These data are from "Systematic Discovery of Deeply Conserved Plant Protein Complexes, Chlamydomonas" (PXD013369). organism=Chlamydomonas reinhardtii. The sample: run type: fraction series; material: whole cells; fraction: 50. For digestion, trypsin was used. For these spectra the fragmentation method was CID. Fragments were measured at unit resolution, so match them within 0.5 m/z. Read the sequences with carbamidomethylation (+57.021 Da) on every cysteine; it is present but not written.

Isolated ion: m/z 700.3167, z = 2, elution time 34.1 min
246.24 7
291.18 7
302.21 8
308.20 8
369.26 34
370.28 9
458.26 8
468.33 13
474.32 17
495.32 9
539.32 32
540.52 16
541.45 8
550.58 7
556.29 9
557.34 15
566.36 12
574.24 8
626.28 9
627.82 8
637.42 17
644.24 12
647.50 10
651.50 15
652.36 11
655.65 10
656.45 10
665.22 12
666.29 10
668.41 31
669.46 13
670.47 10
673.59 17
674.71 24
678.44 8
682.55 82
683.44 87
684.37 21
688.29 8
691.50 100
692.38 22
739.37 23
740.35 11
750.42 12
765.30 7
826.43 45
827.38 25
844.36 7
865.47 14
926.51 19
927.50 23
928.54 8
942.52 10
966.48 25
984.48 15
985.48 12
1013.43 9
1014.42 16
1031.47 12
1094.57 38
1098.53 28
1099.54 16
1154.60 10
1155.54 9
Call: WDNGTSAEAVAAHA
Confidence in the match: 99%
PTMs: none
Chemical formula: C59H86N18O22
Calculated monoisotopic mass: 1398.6164 Da
Precursor error: +1.7 ppm
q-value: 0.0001
From protein: Glycine cleavage system P protein (CHLRE_12g534800v5, A8IVM9)
Measured neutral mass: 1398.619 Da
Order not fixed by the main ion series: W1-D2, A11-A14
Peaks accounted for: [(302.21, "b_2"), (369.26, "y_4"), (370.28, "y_4 isotope"), (468.33, "y_5"), (539.32, "y_6"), (556.29, "b_5-H2O"), (574.24, "b_5"), (644.24, "b_6-NH3"), (668.41, "y_7"), (669.46, "y_7 isotope"), (691.50, "prec-H2O++"), (739.37, "y_8"), (740.35, "y_8 isotope"), (826.43, "y_9"), (827.38, "y_9 isotope"), (844.36, "b_8-NH3"), (927.50, "y_10"), (928.54, "y_10 isotope"), (966.48, "y_11-H2O"), (984.48, "y_11"), (985.48, "y_11 isotope"), (1013.43, "b_10-H2O"), (1014.42, "b_10-NH3"), (1031.47, "b_10"), (1098.53, "y_12"), (1099.54, "y_12 isotope")]